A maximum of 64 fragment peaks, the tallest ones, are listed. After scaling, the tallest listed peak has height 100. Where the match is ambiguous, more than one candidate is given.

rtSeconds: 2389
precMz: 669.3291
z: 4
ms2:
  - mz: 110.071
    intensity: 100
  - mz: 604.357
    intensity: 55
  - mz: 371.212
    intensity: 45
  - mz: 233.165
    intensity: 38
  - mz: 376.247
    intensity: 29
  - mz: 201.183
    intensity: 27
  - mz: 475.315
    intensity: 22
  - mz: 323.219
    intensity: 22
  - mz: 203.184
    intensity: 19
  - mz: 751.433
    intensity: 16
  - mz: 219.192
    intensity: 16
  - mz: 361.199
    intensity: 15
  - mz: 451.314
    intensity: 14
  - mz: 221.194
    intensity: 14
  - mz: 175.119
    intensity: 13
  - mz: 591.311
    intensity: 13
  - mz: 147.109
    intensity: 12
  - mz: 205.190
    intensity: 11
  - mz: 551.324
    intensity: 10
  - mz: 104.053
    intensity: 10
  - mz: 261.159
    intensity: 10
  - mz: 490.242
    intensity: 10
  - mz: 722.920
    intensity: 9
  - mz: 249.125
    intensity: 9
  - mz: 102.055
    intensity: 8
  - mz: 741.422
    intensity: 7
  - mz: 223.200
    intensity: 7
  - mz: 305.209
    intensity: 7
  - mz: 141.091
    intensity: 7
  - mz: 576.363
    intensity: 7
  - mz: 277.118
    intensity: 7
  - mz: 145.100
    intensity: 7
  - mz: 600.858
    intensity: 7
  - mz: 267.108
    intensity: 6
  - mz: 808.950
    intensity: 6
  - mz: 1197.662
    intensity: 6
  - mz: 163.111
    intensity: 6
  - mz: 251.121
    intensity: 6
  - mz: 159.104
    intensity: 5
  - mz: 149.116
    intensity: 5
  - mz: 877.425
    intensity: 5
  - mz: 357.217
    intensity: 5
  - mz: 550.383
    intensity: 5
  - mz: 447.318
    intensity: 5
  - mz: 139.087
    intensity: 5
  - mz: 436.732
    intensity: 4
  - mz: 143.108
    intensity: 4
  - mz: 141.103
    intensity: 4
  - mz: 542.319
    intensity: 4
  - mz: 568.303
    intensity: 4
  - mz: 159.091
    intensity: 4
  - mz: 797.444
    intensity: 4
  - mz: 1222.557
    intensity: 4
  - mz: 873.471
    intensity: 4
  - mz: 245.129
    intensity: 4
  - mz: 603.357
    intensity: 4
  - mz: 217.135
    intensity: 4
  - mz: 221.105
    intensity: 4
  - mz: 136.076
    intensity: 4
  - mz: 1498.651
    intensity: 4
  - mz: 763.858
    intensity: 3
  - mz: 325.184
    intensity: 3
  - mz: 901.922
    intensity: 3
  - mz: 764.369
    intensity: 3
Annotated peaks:
102.055: imm E
104.053: imm M
110.071: imm H
159.091: imm W
175.119: y1
267.108: int. EH
277.118: int. FE
305.209: intact tag
361.199: y2
371.212: b4 2+
376.247: b1
436.732: b5 2+
447.318: a2
475.315: b2
490.242: y3
576.363: a3
591.311: y7 2+
604.357: b3
741.422: b4
901.922: y12 2+
ID: (itraq8)-AVEHMFETEDGSK(itraq8)DEWR (confidence 99%)
Mods: an iTRAQ 8-plex tag on the N-terminus and an iTRAQ 8-plex tag on K13
Formula: C102[13C]14H176N30[15N]2O38S
Intensity explained: 50%
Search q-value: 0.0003

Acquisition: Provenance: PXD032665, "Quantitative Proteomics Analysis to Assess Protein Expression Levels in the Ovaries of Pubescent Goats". The analysed material came from Capra hircus. The study compares ovarian protein abundance between prepubertal and pubertal goats of an indigenous breed to find proteins linked to puberty onset. Left ovaries from three prepubertal and three pubertal goats were labelled with iTRAQ, pooled and analysed together by LC-MS/MS. Experimental condition: strain: Anhui white goat; material: ovary; itraq mix: prepubertal and pubertal ovaries. enzyme=trypsin. Acquisition instrument: Q Exactive HF.